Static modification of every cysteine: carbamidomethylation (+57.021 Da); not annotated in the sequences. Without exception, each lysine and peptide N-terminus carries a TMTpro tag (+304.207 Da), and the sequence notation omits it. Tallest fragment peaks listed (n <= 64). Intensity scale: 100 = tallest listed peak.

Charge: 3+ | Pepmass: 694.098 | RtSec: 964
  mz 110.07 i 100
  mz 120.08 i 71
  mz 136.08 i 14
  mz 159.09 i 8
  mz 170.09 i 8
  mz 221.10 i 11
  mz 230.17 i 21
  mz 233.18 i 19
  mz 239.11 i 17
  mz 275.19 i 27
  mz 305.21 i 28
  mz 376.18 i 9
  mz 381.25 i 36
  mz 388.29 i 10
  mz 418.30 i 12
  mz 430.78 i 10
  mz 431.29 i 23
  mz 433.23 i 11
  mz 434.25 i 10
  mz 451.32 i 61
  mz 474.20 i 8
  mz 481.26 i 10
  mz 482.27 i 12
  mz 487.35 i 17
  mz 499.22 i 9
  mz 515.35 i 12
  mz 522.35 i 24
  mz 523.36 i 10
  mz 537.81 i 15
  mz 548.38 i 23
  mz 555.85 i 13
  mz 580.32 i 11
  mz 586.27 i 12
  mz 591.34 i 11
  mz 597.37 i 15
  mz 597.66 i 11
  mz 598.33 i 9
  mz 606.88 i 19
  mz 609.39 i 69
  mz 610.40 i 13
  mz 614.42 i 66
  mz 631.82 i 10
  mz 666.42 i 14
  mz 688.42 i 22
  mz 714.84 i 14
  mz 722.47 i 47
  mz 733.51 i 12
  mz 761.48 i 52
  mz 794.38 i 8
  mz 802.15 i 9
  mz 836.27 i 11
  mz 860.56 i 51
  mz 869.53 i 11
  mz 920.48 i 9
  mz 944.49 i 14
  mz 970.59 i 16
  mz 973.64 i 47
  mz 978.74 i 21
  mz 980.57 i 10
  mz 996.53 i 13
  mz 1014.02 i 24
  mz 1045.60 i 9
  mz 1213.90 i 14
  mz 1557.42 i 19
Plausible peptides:
1. PIVFVLHTFLSAK - very strong
Chemical formula: C89[13C]14H164N18[15N]4O22; Theoretical neutral mass: 2079.2742 Da; Intensity explained: 55%; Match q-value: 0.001; From protein: Beta-2-syntrophin (SNTB2, Q13425); Taxon: Homo sapiens; Neutral mass: 2079.272 Da; Residues whose order the peaks leave open: P1-I2
Peak annotations:
| m/z | ion |
|---|---|
| 110.07 | imm. H |
| 120.08 | imm. F |
| 609.39 | y3 |
| 614.42 | b3 |
| 451.32 | y1 |
| 761.48 | b4 |
| 860.56 | b5 |
| 722.47 | y4 |
| 973.64 | b6 |
| 305.21 | whole tag |
| 522.35 | y2 |
| 688.42 | parent-NH3^3 |
| 487.35 | a2 |
| 239.11 | internal HT |
| 970.59 | y6 |
| 597.37 | b8-H2O^2 |
| 555.85 | b7^2 |
| 515.35 | b2 |
| 869.53 | y5 |
| 221.10 | internal HT-H2O |

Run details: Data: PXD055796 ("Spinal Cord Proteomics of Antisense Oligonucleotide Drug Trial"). The sample derives from Homo sapiens. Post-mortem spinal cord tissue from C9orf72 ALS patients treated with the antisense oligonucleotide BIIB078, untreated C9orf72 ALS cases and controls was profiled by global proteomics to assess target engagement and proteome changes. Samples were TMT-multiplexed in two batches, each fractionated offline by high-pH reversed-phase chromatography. Sample details: run type: fraction series; material: spinal cord tissue; extract: high-pH reversed-phase peptide fraction; fraction: 87. Enzyme: trypsin. Instrument used: Orbitrap Astral. Fragmentation used: HCD.